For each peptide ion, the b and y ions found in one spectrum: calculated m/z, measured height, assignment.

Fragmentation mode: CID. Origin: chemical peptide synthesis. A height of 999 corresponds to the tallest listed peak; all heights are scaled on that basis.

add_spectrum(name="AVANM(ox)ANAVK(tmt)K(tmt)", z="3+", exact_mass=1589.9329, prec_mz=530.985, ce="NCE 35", Mz=np.array([509.3447,710.9210,544.8632,367.2704,416.8047,675.4024,618.3809,376.2757,452.3232,503.2282,608.3395,858.4138,171.1128,574.2654,759.3454,242.1499,356.1928,688.3083,760.4551]), rel=np.array([999,832,799,782,583,400,300,266,250,150,133,67,50,50,50,33,33,33,17]), annotation=["y_5^2","y_9^2","y_6^2","y_2^2","y_3^2","y_8^2","y_7^2","y_1","y_4^2","b_5","b_10^2","b_9","b_2","b_6","b_8","b_3","b_4","b_7","y_10^2"])

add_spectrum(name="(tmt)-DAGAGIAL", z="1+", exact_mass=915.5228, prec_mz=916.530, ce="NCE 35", Mz=np.array([714.3984,785.4355,601.3143,544.2928,345.1971,473.2557,416.2343,572.3402]), rel=np.array([999,799,559,200,150,120,90,10]), annotation=["b_6","b_7","b_5","b_4","b_1","b_3","b_2","y_7"])

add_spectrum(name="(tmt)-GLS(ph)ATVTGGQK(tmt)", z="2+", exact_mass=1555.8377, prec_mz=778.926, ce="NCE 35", Mz=np.array([739.3589,990.5781,719.4249,618.3773,376.2757,919.5410,818.4933,400.2757,1181.5765,561.3558,838.4273,504.3343,567.2741,1157.5765,287.1917,638.3112,996.4965,1053.5179,939.4750,460.2741]), rel=np.array([999,500,440,240,220,190,160,130,110,90,80,40,40,40,30,30,30,30,20,10]), annotation=["b_5","y_8","y_5","y_4","y_1","y_7","y_6","b_2","b_10","y_3","b_6","y_2","b_3","y_9","b_1","b_4","b_8","b_9","b_7","y_7^2"])

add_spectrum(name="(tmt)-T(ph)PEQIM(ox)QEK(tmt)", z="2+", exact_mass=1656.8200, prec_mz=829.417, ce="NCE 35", Mz=np.array([780.4123,1247.6503,411.1842,765.3381,376.2757,637.2796,1021.5549,505.3183,633.3769,878.4222,893.4964,1282.5588]), rel=np.array([999,360,200,40,30,30,30,20,20,20,20,10]), annotation=["y_4","y_8","b_1","b_4","y_1","b_3","y_6","y_2","y_3","b_5","y_5","b_8"])

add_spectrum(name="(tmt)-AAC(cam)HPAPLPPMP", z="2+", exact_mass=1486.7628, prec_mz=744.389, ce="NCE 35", Mz=np.array([686.8570,1047.5607,441.2166,837.4239,669.3340,524.2840,651.3535,419.2156,819.4433,572.8104,621.3367,344.1638,532.2751,247.1111,467.7419,722.3906,766.3868,1144.6135]), rel=np.array([999,969,849,420,250,220,140,100,100,70,60,50,50,20,20,20,10,10]), annotation=["b_11^2","b_8","y_4","b_6","b_4","b_8^2","y_6","b_6^2","y_8","b_9^2","b_10^2","y_3","b_3","y_2","b_7^2","y_7","b_5","b_9"])

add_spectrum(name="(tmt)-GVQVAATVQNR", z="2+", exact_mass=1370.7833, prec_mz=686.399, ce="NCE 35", Mz=np.array([613.3871,514.3187,759.4108,986.5378,858.4792,755.4613,386.2601,856.5090,287.1917,1197.6790,1083.6360,617.3365,955.5774,1085.6062,688.3737,516.2889,417.2205,289.1619]), rel=np.array([999,939,869,769,549,509,440,440,310,290,240,230,220,200,170,140,80,50]), annotation=["b_4","b_3","y_7","y_9","y_8","b_6","b_2","b_7","b_1","b_10","b_9","y_5","b_8","y_10","y_6","y_4","y_3","y_2"])

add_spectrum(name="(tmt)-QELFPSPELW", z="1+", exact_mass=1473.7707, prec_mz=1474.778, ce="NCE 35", Mz=np.array([747.4238,1270.6881,1157.6040,600.3555,931.5087,487.2714,875.4298,728.3614,844.4766,544.2766,988.5139,1028.5614]), rel=np.array([999,779,400,380,340,200,100,80,50,40,20,10]), annotation=["b_4","b_9","b_8","b_3","b_6","b_2","y_7","y_6","b_5","y_4","y_8","b_7"])

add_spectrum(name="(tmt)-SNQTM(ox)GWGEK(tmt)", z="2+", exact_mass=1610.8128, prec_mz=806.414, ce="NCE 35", Mz=np.array([376.2757,562.3398,660.3514,1236.5516,748.4191,1050.4875]), rel=np.array([999,666,666,666,333,333]), annotation=["y_1","y_3","b_4","b_9","y_4","b_7"])

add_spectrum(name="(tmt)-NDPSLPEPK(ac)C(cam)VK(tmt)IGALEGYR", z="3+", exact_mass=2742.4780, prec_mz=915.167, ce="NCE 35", Mz=np.array([1143.1299,881.4978,459.2401,994.5455,982.5043,756.4089,1175.1481,765.3890,933.5134,395.2037,747.9186,878.4730,990.0554,344.2131,643.3249,1051.0875,1054.0847,1110.6267,1235.7310,618.3691,637.3304,1018.5662,1094.6035,1200.6433,1285.1904,1334.7993,1494.8300,1761.9883,524.2463,625.3349,667.9033,708.3675,1203.6588,1249.6626,1891.0309]), rel=np.array([999,529,390,300,140,100,100,80,70,50,50,50,50,40,30,30,30,30,30,20,20,20,20,20,20,20,20,20,10,10,10,10,10,10,10]), annotation=["y_18^2","y_13^2","b_2","y_15^2","b_7","b_5","b_17^2","y_7","b_12^2","y_3","y_11^2","y_8","b_13^2","b_1","b_4","y_16^2","b_15^2","b_16^2","y_9","y_9^2","y_5","b_14^2","y_17^2","y_19^2","b_19^2","y_10","y_11","y_13","y_4","b_9^2","y_10^2","y_6","b_18^2","b_9","y_14"])

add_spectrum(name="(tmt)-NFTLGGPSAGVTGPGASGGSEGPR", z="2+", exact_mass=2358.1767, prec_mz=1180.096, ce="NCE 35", Mz=np.array([1654.7780,1129.5232,1285.6132,1028.4756,1540.7350,819.4562,592.3292,1597.7565,1230.6680,705.4133,762.4348,971.4541,1074.5781,1331.7157,1767.8621,491.2816,1131.5996,1388.7372,1356.6503,1868.9097,1003.5410,1613.8485,746.3428,659.3107,1228.5917,344.2131,1443.6823,817.3799,1700.8805,874.4013,602.2892,1542.8114,329.1932,545.2678,1757.9020,1814.9235,458.2358,565.2653,916.5090,643.3102,884.4346,1485.7899,1901.9554]), rel=np.array([999,629,629,589,539,470,450,440,390,380,380,330,330,290,290,250,230,230,210,180,170,170,160,140,110,80,70,60,60,50,40,40,30,30,30,30,20,20,20,10,10,10,10]), annotation=["y_20","y_13","y_15","y_12","y_18","b_6","b_3","y_19","b_11","b_4","b_5","y_11","b_9","b_12","y_21","b_2","b_10","b_13","y_16","y_22","b_8","b_16","y_8","y_7","y_14","b_1","y_17","y_9","b_17","y_10","y_6","b_15","y_3","y_5","b_18","b_19","y_4","y_13^2","b_7","y_15^2","y_21^2","b_14","b_20"])

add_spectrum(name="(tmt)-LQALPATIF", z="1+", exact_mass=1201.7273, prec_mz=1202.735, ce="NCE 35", Mz=np.array([655.4340,1037.6556,542.3500,924.5716,471.3128,823.5239,343.2543,548.3079,752.4868,661.3920]), rel=np.array([999,480,380,310,220,150,30,30,30,20]), annotation=["b_4","b_8","b_3","b_7","b_2","b_6","b_1","y_5","b_5","y_6"])

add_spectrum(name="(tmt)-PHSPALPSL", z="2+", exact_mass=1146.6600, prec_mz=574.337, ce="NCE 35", Mz=np.array([832.4879,316.1867,416.7476,508.7899,465.2740,551.3139,719.4038,360.2055,219.1339,429.2708,464.2819,500.3079,597.3607,684.3926]), rel=np.array([999,509,150,130,100,100,70,60,40,40,30,30,30,20]), annotation=["b_6","y_3","b_6^2","b_8^2","b_7^2","b_3","b_5","b_5^2","y_2","y_4","b_2","y_5","y_6","y_7"])

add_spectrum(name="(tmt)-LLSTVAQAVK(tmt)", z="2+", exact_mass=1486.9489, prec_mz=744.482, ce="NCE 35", Mz=np.array([376.2757,1032.6251,644.4180,1145.7091,546.3813,475.3441,1112.6876,343.2543,814.5236,456.3383,1013.6193,674.4398,942.5822,543.3704,844.5453,945.5930,516.8162]), rel=np.array([999,769,649,639,619,569,569,549,529,509,509,490,460,370,370,330,20]), annotation=["y_1","y_8","b_4","y_9","y_3","y_2","b_9","b_1","b_6","b_2","b_8","y_4","b_7","b_3","y_6","y_7","y_8^2"])

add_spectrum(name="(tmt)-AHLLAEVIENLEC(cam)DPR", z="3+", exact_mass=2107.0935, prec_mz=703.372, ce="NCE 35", Mz=np.array([918.9718,716.9217,861.4583,482.2949,272.1717,676.2719,603.3582,432.7607,538.8369,660.3797,781.4430,547.2293,903.3989,1032.4415,387.1987,904.4540,789.3560,1145.5255,963.5825,864.5141,368.2394,573.2664,664.4344,332.7208,551.3503,735.4715,438.2662,622.8006,967.4982,1076.6665,687.3219,1205.7091,276.1788,452.2031,516.7244,1244.5940]), rel=np.array([999,739,739,549,529,509,500,460,430,350,320,310,280,200,150,140,120,100,70,60,50,50,50,40,40,40,30,30,30,30,20,20,10,10,10,10]), annotation=["b_14^2","b_11^2","b_13^2","b_7^2","y_2","y_5","b_9^2","b_6^2","b_8^2","b_10^2","b_12^2","y_4","y_7","y_8","y_3","y_15^2","y_6","y_9","b_7","b_6","b_5^2","y_9^2","b_4","b_4^2","b_3","b_5","b_2","y_10^2","b_15^2","b_8","y_11^2","b_9","b_3^2","y_7^2","y_8^2","y_10"])